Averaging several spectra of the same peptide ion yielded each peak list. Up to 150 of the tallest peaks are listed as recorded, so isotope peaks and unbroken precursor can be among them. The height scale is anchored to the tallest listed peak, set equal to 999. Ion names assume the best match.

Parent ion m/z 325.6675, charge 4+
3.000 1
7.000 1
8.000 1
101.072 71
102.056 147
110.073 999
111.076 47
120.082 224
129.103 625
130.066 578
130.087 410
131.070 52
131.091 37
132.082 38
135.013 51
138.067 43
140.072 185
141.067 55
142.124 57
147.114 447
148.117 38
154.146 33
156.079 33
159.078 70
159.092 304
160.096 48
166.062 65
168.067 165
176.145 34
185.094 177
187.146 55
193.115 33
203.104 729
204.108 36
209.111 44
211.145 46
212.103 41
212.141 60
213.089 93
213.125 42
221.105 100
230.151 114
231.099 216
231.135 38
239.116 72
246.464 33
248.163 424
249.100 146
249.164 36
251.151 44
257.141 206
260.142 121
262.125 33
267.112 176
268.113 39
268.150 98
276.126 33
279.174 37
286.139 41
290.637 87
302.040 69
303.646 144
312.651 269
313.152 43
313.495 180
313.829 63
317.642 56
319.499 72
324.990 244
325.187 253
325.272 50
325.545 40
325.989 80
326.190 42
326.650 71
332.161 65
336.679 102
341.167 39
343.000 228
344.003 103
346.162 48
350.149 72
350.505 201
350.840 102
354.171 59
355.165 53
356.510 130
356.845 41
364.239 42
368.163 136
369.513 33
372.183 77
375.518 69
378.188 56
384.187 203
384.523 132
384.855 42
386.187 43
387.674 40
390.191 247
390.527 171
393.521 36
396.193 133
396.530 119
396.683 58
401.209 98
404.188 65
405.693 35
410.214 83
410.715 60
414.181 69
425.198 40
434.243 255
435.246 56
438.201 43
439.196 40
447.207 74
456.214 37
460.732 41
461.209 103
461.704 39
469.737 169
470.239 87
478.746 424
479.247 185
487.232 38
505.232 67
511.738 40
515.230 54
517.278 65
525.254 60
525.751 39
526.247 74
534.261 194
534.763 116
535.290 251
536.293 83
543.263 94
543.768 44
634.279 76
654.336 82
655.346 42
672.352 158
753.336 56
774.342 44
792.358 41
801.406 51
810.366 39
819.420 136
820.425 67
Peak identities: 147.114 = y(1) +K, 248.163 = y(2) +T, 434.243 = y(3) +W, 535.290 = y(4) +T, 268.150 = y(4)++, 672.352 = y(5) +H, 336.679 = y(5)++, 819.420 = y(6) +F, 410.214 = y(6)++, 478.746 = y(7)++ +H, 319.499 = y(7)+++, 543.263 = y(8)++ +E, 396.193 = y(9)+++ +T, 129.103 = y(1)-H2O, 130.087 = y(1)-NH3, 230.151 = y(2)-H2O, 231.135 = y(2)-NH3, 209.111 = y(3)-NH3++, 517.278 = y(4)-H2O, 654.336 = y(5)-H2O, 801.406 = y(6)-H2O, 401.209 = y(6)-H2O++, 469.737 = y(7)-H2O++, 534.261 = y(8)-H2O++, 187.146 = a(2), 203.104 = internal TE-CO, 213.089 = internal TE-H2O, 221.105 = internal HT-H2O, 231.099 = internal TE, 239.116 = internal HT, 249.100 = internal EH-H2O, 267.112 = internal EH, 350.149 = internal TEH-H2O, 368.163 = internal TEH, 386.187 = internal FHT, 414.181 = internal EHF, 425.198 = internal HTW, 515.230 = internal TEHF, 526.247 = internal HTWT, 102.056 = imm(E), 110.073 = imm(H), 120.082 = imm(F), 159.092 = imm(W), 111.076 = imm(H) isotope, 131.091 = y(1)-NH3 isotope, 148.117 = y(1) isotope, 160.096 = imm(W) isotope, 204.108 = internal TE-CO isotope, 249.164 = y(2) isotope, 268.113 = internal EH isotope, 396.530 = y(9)+++ isotope, 410.715 = y(6)++ isotope, 435.246 = y(3) isotope, 470.239 = y(7)-H2O++ isotope, 479.247 = y(7)++ isotope, 534.763 = y(8)-H2O++ isotope, 536.293 = y(4) isotope, 543.768 = y(8)++ isotope, 655.346 = y(5)-H2O isotope, 820.425 = y(6) isotope
Ranking:
- LTEHFHTWTK (99%)
PTMs: none; Chemical formula: C61H86N16O16; Explained intensity: 56%; Bond coverage: 9 of 9; From protein: Formate dehydrogenase, nitrate-inducible, major subunit (fdnG, P24183); Taxon: Escherichia coli

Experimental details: Sample origin: Escherichia coli. Acquired with HCD fragmentation.